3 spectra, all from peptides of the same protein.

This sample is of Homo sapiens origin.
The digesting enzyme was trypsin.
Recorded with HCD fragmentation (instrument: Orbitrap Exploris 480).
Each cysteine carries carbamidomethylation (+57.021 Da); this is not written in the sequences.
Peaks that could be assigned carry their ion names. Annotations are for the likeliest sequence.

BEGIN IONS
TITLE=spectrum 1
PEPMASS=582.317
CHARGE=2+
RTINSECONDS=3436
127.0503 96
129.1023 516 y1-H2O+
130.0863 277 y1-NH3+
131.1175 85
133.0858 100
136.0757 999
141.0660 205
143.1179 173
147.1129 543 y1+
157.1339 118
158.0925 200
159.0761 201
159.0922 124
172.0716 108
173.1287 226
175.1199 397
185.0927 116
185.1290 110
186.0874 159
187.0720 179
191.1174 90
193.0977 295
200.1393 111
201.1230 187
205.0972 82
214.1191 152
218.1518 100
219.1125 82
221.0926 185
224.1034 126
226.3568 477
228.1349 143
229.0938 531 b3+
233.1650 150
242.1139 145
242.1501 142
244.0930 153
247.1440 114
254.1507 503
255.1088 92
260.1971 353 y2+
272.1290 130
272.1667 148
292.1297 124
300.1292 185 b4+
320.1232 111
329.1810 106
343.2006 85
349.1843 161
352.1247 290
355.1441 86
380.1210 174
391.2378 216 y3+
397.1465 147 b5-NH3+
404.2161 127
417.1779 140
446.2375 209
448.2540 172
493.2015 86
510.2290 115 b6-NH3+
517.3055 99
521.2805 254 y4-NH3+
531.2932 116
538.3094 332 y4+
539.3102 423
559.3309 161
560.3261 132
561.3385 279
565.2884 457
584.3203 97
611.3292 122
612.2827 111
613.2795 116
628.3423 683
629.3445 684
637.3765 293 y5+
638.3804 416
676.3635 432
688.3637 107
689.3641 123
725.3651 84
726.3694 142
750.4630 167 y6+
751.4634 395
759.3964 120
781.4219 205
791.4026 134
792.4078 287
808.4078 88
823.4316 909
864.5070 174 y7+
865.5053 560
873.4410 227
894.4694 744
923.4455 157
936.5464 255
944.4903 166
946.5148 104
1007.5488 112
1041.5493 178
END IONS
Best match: GGNANLVFMLK [very strong]
Apparently also in the isolation window: TTLQVDTLNAELAAER, 3+, precursor 582.31. Ions: y1+ = 175.12, y4+ = 446.24, y6+ = 688.36, y7+ = 759.40, y8+ = 873.44

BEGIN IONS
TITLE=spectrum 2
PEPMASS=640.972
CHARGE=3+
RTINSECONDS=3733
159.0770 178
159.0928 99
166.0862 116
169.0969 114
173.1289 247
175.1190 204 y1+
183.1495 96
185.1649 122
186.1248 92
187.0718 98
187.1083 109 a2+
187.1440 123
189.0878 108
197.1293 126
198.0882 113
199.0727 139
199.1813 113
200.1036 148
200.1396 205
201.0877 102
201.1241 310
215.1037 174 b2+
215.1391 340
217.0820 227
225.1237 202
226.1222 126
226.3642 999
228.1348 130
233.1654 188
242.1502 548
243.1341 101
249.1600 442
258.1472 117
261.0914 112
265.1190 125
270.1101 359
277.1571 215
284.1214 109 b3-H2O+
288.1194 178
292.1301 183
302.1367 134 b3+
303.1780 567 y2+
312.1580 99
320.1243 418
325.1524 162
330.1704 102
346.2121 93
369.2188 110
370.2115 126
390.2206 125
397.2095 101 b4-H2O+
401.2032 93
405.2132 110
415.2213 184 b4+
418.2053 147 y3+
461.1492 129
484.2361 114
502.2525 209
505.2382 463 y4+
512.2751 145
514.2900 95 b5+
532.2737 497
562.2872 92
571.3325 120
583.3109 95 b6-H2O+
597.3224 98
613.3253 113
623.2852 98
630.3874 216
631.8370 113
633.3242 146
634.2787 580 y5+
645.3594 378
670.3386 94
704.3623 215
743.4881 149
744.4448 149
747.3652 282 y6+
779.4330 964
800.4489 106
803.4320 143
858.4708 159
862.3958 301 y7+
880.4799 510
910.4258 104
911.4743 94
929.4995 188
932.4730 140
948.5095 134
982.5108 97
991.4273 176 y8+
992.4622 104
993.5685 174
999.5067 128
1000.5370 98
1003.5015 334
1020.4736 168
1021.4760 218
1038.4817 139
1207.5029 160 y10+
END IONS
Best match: VDSLVSLSEEDLESDQR [very strong]

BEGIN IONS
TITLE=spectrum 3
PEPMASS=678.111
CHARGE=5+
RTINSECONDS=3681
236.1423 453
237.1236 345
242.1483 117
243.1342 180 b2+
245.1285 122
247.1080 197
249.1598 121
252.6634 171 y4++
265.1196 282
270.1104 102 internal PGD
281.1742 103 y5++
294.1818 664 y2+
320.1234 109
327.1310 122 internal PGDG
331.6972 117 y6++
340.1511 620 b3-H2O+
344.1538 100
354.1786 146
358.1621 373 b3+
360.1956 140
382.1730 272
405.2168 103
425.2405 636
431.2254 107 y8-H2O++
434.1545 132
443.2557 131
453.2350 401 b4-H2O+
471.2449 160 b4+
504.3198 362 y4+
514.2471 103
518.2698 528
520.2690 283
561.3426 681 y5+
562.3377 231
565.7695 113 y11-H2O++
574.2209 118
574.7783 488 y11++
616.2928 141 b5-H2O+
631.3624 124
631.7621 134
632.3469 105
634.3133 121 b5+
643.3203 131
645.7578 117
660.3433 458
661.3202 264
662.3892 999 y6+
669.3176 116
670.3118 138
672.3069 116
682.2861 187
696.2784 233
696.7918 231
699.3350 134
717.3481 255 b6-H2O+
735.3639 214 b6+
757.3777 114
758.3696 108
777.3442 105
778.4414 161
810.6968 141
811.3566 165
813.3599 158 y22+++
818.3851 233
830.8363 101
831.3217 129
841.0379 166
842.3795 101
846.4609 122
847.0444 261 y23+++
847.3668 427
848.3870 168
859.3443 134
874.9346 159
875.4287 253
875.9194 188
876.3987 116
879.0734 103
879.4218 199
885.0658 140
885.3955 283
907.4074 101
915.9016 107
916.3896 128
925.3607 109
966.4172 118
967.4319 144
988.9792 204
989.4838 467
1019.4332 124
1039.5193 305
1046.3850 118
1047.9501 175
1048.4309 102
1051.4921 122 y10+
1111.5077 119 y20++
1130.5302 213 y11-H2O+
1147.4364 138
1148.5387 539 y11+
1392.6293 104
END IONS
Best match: ELDIYTLTSESDSHHEHPFPGDGCTGPIFK [very strong]

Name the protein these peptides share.
A-kinase anchor protein 13 (AKAP13, Q12802).